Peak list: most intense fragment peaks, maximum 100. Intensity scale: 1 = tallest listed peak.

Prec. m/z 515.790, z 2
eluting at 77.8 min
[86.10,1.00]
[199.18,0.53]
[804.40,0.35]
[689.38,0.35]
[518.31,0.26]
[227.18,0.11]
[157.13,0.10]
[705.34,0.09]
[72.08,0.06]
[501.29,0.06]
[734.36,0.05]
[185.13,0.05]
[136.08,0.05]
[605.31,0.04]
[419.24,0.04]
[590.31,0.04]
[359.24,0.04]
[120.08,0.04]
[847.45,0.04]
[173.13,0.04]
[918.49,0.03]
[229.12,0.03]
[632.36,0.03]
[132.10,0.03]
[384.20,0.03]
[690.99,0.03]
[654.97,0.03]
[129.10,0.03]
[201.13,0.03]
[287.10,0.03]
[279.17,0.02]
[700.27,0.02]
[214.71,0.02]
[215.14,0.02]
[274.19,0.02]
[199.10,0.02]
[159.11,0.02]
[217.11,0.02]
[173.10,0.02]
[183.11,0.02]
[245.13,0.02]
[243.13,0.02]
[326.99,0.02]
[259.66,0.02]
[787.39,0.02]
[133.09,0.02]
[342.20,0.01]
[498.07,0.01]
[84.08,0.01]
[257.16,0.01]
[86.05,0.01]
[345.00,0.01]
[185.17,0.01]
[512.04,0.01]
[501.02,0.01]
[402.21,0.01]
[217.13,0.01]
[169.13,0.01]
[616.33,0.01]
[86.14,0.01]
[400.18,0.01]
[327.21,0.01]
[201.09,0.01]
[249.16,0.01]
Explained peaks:
y2 +RV	274.19
y4 +PF	518.31
y4²⁺	259.66
y5 +N	632.36
y6 +G	689.38
y7 +D	804.40
b2 +LL	227.18
b3 +D	342.20
y2-NH3	257.16
y4-NH3	501.29
a2	199.18
int. LD-CO	201.13
int. PF-CO	217.13
int. LD	229.12
int. PF	245.13
int. DGN	287.10
int. LDGN	400.18
imm(V)	72.08
imm(L/I)	86.10
imm(F)	120.08
Candidates, best first:
* LLDGNPFRV [99%]
Theoretical neutral mass: 1029.5607 Da
Bonds covered: 5 of 8
Residues whose order the peaks leave open: P6-F7, R8-V9

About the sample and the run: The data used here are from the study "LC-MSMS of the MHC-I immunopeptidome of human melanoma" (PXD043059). The sample under study is from Homo sapiens. Experimental condition: extract: MHC class I immunoprecipitated peptides. There was no protease digestion in this experiment. The peptides were measured on orbitrap.